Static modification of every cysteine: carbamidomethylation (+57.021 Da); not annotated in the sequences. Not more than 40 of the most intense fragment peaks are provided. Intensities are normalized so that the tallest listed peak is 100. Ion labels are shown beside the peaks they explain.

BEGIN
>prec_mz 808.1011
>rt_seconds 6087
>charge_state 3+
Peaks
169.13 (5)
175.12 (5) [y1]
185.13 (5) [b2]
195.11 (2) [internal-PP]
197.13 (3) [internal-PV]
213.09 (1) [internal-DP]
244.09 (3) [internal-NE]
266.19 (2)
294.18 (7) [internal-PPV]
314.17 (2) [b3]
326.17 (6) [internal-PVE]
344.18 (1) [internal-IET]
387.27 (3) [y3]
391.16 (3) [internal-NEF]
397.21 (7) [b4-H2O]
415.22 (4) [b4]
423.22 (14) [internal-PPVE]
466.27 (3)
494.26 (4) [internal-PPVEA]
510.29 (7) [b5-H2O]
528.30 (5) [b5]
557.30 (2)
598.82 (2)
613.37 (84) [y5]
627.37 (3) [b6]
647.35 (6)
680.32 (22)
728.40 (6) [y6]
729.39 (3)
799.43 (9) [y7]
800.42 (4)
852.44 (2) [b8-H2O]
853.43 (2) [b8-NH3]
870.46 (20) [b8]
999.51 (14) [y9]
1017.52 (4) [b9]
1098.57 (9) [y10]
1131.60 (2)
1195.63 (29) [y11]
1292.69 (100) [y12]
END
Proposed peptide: AIETLVNEFLPPVEAADPELVR - very high, 99%
Formula: C110H176N26O35
Calculated monoisotopic mass: 2421.2791 Da
Mass error: +1.0 ppm
Matched intensity: 88%
From protein: Uncharacterized protein (SMACR_06750, A0A8S8ZR92)
Organism: Sordaria macrospora
Measured neutral mass: 2421.281 Da
Residues the ladder does not order: A1-I2, N7-E8, E14-A15, P18-E19, L20-V21

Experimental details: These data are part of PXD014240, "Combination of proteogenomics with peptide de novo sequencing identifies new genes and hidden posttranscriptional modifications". The sample was obtained from Sordaria macrospora. The sample: strain: R19027 (wild type); genotype: wild type; genome: PRJNA391581; material: mycelium; time: 7 days; medium: BMM liquid medium; method: trypsin digestion, pH 8. Proteolytic enzyme: trypsin.